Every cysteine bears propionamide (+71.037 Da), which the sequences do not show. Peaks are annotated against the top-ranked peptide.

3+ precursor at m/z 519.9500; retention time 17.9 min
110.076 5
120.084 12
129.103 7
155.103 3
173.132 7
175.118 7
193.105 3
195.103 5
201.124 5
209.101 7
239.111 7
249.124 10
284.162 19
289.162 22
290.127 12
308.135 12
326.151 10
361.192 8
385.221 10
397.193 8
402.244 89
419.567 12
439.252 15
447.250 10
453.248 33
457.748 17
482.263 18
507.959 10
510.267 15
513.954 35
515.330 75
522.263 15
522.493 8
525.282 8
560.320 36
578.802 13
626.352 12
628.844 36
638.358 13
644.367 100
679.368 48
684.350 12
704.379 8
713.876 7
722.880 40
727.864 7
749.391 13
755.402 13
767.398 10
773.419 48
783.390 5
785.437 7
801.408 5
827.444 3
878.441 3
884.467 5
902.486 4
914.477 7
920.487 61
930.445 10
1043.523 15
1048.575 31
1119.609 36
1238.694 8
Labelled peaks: y1 +R at 175.118, y2 +N at 289.162, y3 +L at 402.244, y4 +I at 515.330, y5 +E at 644.367, y6 +E at 773.419, y7 +F at 920.487, y8 +K at 1048.575, y9 +A at 1119.609, y9^2 at 560.320, y10^2 +H at 628.844, y10^3 at 419.567, y11^2 +T at 679.368, y11^3 at 453.248, y12^2 +S at 722.880, b2 +LS at 201.124, b5 +THA at 510.267, b6 +K at 638.358, b7 +F at 785.437, b8 +E at 914.477, b8^2 at 457.748, b9 +E at 1043.523, b9^2 at 522.263, b10^2 +I at 578.802, y3-NH3 at 385.221, y5-H2O at 626.352, y6-H2O at 755.402, y7-H2O at 902.486, y12-H2O^2 at 713.876, b3-H2O at 284.162, parent-H2O^3 at 513.954, Imm-F at 120.084
Best hit: LSTHAKFEEILNR, 0.99
Matched intensity: 77%
Backbone bonds with an ion: 12 of 12
From protein: creatine kinase (ckmb, A0A8C4FDU7)
Species: Dicentrarchus labrax
Observed mass: 1556.828 Da
Order taken from the database: none

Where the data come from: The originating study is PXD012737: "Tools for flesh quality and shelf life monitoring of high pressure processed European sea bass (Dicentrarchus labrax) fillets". The analysed material came from Dicentrarchus labrax. The sample: run type: pooled QC. Cleaved with trypsin. Mass spectrometer: TripleTOF 5600.